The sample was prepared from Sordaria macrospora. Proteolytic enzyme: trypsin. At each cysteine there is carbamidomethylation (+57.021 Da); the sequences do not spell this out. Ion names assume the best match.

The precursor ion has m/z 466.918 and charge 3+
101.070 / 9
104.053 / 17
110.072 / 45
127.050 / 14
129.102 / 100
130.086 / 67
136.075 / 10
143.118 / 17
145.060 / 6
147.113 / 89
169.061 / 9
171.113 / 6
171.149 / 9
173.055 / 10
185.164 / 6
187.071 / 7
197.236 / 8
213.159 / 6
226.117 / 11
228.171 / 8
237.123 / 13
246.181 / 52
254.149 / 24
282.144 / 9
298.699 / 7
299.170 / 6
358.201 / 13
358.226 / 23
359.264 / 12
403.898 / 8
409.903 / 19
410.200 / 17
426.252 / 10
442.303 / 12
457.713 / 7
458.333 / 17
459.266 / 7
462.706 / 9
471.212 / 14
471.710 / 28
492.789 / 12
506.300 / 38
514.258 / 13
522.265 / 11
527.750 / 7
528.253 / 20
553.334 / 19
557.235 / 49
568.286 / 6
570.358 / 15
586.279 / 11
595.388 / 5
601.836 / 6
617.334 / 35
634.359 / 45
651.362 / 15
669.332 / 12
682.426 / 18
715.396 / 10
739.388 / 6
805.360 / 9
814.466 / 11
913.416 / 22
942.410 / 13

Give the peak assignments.
104.05 immonium M, 110.07 immonium H, 129.10 y1-H2O, 130.09 y1-NH3, 145.06 a2, 147.11 y1, 173.06 b2, 228.17 y2-H2O, 246.18 y2, 458.33 y4, 462.71 b9-NH3++, 471.21 b9++, 527.75 b10++, 568.29 b11-H2O++, 586.28 b6, 595.39 y5, 682.43 y6

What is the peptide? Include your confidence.
GDDKGLMSHLVVK
Probability correct: 0.99